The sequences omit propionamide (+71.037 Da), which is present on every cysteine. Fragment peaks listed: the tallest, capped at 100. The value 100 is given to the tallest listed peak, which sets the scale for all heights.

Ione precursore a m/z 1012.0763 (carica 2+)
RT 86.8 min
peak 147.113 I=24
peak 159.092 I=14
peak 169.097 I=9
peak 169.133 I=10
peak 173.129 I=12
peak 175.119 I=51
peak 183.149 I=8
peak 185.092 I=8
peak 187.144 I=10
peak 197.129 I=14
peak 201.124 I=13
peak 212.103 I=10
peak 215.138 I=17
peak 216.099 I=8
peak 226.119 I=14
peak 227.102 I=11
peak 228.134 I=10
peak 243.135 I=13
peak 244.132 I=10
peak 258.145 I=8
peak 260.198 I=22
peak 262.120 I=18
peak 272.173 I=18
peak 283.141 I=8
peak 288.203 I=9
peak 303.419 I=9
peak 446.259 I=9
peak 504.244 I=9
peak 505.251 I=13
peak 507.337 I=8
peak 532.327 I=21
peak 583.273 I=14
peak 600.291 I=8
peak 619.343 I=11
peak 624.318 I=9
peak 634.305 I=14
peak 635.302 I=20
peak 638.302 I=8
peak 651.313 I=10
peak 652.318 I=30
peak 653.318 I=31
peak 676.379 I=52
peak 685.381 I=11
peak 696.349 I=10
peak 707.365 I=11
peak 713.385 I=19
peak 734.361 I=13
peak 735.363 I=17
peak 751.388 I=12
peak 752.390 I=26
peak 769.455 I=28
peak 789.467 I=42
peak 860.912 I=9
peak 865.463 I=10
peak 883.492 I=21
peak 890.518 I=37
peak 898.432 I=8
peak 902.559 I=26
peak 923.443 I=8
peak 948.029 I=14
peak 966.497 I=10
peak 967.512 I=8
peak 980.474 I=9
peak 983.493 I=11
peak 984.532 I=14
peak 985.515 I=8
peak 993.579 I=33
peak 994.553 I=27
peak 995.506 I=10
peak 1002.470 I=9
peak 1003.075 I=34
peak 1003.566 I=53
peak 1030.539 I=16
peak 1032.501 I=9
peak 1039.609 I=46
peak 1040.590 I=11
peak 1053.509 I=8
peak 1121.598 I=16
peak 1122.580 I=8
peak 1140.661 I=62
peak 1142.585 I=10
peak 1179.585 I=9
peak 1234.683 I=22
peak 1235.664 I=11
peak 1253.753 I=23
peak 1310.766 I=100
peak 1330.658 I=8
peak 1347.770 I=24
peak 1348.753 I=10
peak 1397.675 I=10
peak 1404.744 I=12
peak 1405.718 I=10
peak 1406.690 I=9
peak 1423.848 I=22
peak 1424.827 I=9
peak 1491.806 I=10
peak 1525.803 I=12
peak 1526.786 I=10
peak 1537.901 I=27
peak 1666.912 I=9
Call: KDLENLGLTHLIGSPFLR
Assignment confidence: 0.99
Molecular formula: C92H151N25O26
Monoisotopic mass: 2022.1262 Da
Error: +5.8 ppm
Share of listed intensity explained: 56%
Bond coverage: 15 of 17
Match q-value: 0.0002
Source protein: Nucleolar protein 10 (NOL10, Q9BSC4)
Position in protein: 379-396
Taxon: Homo sapiens
Measured neutral mass: 2022.138 Da
Stretches of unproven order: G13-S14, P15-F16
Peak annotations:
  1310.77 y12
  1140.66 y10
  1003.57 p-NH3 2+
  676.38 y6
  175.12 y1
  1039.61 y9
  789.47 y7
  890.52 y16 2+
  1003.08 p-H2O 2+
  769.46 y14 2+
  1537.90 y14
  902.56 y8
  752.39 b7-H2O
  1347.77 b12
  1253.75 y11
  1423.85 y13
  1234.68 b11
  883.49 b8
  532.33 y4
  713.39 b6
  215.14 internal-LT
  1121.60 b10
  226.12 b2-H2O
  984.53 b9
  948.03 y17 2+
  197.13 internal-LT-H2O
  583.27 b5-NH3
  243.14 internal-LE
  227.10 b2-NH3
  244.13 b2
  187.14 internal-LT-CO
  696.35 b6-NH3
  228.13 internal-NL
  1491.81 b14
  1666.91 y15
  288.20 y2
  185.09 internal-SP
  967.51 b9-NH3
  258.15 internal-IGS

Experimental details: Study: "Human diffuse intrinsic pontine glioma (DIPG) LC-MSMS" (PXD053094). The origin of the sample is Homo sapiens. Sample conditions: material: anti-Flag immunoprecipitate from whole-cell lysate; extract: Flag affinity pull-down, SDS-PAGE gel bands. The digesting enzyme was trypsin. Precursors were fragmented using HCD; instrument: Q Exactive HF.